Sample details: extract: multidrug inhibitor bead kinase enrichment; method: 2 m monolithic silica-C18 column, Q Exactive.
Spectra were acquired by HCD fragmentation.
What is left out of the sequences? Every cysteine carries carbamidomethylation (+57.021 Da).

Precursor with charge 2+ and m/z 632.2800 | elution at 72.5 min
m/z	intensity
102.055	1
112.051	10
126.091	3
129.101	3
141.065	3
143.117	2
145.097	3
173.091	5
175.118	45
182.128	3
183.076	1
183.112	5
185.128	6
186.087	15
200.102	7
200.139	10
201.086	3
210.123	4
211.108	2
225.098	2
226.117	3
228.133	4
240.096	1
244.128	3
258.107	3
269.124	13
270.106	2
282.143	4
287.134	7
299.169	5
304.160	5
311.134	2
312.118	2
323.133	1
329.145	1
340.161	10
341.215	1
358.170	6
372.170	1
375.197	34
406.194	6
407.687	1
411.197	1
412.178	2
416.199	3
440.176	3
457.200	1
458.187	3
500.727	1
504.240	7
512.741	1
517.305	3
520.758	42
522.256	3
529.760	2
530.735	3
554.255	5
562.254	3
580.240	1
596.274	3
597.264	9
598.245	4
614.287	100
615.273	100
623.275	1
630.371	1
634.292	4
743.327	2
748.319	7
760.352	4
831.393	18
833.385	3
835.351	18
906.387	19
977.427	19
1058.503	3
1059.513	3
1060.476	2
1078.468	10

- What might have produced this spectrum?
  NATAASDANTGDR 99%

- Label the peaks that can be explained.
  {"175.12": "y1", "906.39": "y9", "977.43": "y10", "835.35": "y8", "186.09": "b2", "269.12": "b3-H2O", "340.16": "b4-H2O", "1078.47": "y11", "748.32": "y7", "287.13": "b3", "358.17": "b4", "173.09": "internal AT", "562.25": "y5", "226.12": "internal ATA-H2O", "145.10": "internal AT-CO", "530.74": "y11-H2O(2+)", "244.13": "internal ATA", "270.11": "b3-NH3", "412.18": "b5-NH3", "411.20": "b5-H2O", "623.28": "p-H2O(2+)"}

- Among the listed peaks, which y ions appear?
  y1, y5, y7, y8, y9, y10 and y11.

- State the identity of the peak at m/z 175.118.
  m/z 175.118 is due to y1, that is, the last residue (R), charge 1+.